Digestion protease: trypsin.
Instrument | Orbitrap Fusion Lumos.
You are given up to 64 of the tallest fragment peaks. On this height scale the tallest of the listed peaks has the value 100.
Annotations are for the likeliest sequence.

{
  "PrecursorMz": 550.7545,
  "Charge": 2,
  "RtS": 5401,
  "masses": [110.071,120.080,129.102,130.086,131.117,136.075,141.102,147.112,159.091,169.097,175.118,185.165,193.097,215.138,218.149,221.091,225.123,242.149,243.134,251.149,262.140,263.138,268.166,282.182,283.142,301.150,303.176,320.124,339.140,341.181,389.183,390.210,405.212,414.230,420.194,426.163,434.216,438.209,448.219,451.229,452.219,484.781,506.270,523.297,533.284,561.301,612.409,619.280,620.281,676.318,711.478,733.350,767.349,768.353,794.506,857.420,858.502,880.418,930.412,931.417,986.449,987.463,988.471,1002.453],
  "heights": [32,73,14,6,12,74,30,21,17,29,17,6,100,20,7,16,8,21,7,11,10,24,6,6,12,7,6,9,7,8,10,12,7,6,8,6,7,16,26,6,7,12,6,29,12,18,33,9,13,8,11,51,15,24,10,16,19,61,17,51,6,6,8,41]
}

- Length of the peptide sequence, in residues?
  A total of 9 residues.

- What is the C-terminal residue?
  Lysine, i.e. K.

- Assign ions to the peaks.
  120.080 imm. F; 129.102 y1-H2O; 130.086 y1-NH3; 136.075 imm. Y; 147.112 y1; 159.091 imm. W; 193.097 a2; 221.091 b2; 262.140 y2; 320.124 int(FGD); 448.219 y3; 561.301 y4; 676.318 y5; 733.350 y6; 880.418 y7

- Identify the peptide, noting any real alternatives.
  1. GYFGDIWDK, probability 99%

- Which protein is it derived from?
  Fatty-acid amide hydrolase 1 (FAAH, O00519), residues 525 to 533.